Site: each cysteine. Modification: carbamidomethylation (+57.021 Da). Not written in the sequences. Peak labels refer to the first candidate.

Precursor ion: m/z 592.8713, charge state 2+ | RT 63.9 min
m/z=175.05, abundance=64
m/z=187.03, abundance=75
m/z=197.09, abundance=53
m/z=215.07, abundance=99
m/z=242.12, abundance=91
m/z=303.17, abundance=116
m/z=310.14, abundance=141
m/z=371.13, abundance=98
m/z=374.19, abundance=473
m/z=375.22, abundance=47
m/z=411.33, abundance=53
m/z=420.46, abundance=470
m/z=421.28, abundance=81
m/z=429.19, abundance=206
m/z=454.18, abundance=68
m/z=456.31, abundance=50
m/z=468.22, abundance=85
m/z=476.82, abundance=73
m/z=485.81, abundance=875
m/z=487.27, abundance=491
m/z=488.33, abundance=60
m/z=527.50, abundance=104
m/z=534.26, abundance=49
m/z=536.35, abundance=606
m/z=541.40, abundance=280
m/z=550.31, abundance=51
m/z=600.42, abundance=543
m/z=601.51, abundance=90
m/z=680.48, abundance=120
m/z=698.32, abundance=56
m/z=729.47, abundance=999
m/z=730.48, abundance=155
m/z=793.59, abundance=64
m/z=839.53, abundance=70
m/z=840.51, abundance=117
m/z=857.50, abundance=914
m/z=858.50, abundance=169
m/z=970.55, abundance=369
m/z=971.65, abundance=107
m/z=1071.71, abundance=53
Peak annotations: 175.05 is y1 +R | 303.17 is y2 +K | 374.19 is y3 +A | 487.27 is y4 +L | 600.42 is y5 +L | 729.47 is y6 +E | 857.50 is y7 +Q | 429.19 is y7 2+ | 970.55 is y8 +I | 485.81 is y8 2+ | 1071.71 is y9 +T | 536.35 is y9 2+ | 215.07 is b2 +LT | 456.31 is b4 +IQ | 698.32 is b6 +EL | 839.53 is y7-H2O | 840.51 is y7-NH3 | 420.46 is y7-H2O 2+ | 476.82 is y8-H2O 2+ | 527.50 is y9-H2O 2+ | 197.09 is b2-H2O | 310.14 is b3-H2O | 680.48 is b6-H2O | 793.59 is b7-H2O | 187.03 is a2 | 375.22 is y3 isotope | 488.33 is y4 isotope | 601.51 is y5 isotope | 730.48 is y6 isotope | 858.50 is y7 isotope | 971.65 is y8 isotope
Proposed sequence: LTIQELLAKR (99%)
Mods: none; Monoisotopic mass: 1183.7289 Da; Bond coverage: 9 of 9; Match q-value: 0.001; Species: Homo sapiens; Peptide ends: one end was not made by the enzyme

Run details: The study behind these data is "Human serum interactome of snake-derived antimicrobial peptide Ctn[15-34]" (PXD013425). The sample was obtained from Homo sapiens. The protease used was trypsin. Measured on LTQ Orbitrap Velos (CID). The fragment scans are low resolution (about ±0.5 m/z).